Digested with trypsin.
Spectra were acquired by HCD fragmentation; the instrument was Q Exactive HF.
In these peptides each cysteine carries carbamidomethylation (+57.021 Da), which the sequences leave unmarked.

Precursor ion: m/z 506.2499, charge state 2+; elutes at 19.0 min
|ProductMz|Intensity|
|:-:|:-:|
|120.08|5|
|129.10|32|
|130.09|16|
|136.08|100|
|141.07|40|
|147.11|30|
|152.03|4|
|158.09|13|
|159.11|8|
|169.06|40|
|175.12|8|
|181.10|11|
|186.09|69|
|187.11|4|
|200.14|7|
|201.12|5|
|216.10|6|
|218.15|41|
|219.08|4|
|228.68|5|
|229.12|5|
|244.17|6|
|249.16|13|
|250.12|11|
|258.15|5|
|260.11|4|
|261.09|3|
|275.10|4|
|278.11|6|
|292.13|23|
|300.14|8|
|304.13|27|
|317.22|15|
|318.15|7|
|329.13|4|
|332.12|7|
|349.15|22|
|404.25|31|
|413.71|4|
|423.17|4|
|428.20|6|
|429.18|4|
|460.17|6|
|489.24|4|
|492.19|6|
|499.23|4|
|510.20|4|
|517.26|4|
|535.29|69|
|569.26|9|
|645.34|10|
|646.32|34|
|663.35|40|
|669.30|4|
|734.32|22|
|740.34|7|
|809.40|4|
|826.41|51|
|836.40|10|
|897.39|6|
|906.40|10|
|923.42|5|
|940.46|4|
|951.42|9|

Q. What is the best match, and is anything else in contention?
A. ANYQMSVAK
ID confidence: 0.99
Lower-ranked matches: none close

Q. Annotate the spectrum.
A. y1-H2O = 129.10; y1-NH3 = 130.09; imm(Y) = 136.08; y1 = 147.11; a2 = 158.09; internal SV-CO = 159.11; b2-NH3 = 169.06; b2 = 186.09; internal SV = 187.11; y2-H2O = 200.14; y2-NH3 = 201.12; y2 = 218.15; internal MS = 219.08; internal NY-CO = 250.12; internal SVA = 258.15; internal QM = 260.11; internal NY = 278.11; internal YQ = 292.13; internal MSV-H2O = 300.14; y3 = 317.22; internal MSV = 318.15; b3-NH3 = 332.12; b3 = 349.15; y4 = 404.25; y7 2+ = 413.71; internal YQM = 423.17; internal YQMS = 510.20; y5 = 535.29; y6-H2O = 645.34; y6-NH3 = 646.32; y6 = 663.35; y7 = 826.41; y8-NH3 = 923.42; y8 = 940.46

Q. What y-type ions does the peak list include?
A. y1, y2, y3, y4, y5, y6, y7 and y8.

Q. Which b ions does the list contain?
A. b2 and b3.